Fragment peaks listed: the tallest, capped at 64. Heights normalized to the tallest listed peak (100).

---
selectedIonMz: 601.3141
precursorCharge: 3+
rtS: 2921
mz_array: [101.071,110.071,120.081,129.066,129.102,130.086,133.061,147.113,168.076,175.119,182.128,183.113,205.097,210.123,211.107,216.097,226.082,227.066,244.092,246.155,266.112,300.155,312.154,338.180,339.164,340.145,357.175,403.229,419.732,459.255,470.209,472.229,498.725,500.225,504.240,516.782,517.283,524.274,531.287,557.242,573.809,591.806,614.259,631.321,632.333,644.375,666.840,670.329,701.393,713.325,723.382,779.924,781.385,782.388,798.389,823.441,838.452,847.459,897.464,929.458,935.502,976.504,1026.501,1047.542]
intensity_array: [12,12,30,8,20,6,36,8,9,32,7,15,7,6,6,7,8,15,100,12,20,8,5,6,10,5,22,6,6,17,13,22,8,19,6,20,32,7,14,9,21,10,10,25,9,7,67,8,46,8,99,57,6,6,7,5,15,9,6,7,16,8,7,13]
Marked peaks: [(175.12, "y1"), (246.16, "y2"), (504.24, "y4"), (632.33, "y5"), (847.46, "y7"), (976.50, "y8"), (1047.54, "y9"), (524.27, "y9^2+"), (573.81, "y10^2+"), (631.32, "y11^2+"), (666.84, "y12^2+"), (723.38, "y13^2+"), (779.92, "y14^2+"), (244.09, "b2"), (357.18, "b3"), (226.08, "b2-H2O"), (227.07, "b2-NH3"), (339.16, "b3-H2O"), (340.15, "b3-NH3"), (216.10, "a2"), (300.16, "int(LAD)"), (101.07, "immonium Q")]
Match: DQILADVAESKKEEAR (99%)
Chemical formula: C75H128N22O29
Monoisotopic mass: 1800.9218 Da
Precursor error: -0.7 ppm
Neutral mass: 1800.920 Da
Stretches of unproven order: D1-Q2, S10-K11

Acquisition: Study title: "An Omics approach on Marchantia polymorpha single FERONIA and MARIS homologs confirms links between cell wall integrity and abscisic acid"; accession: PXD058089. Organism: Marchantia polymorpha. Sample conditions: run type: fraction series; material: thallus with rhizoids; pooled conditions: Tak-1, Tak-2, Mpfer-1, Mpmri-1; extract: strong cation exchange fractionation; fraction: SCX fraction 8. Protease used: trypsin. Note that the data were acquired on Q Exactive Plus with HCD fragmentation.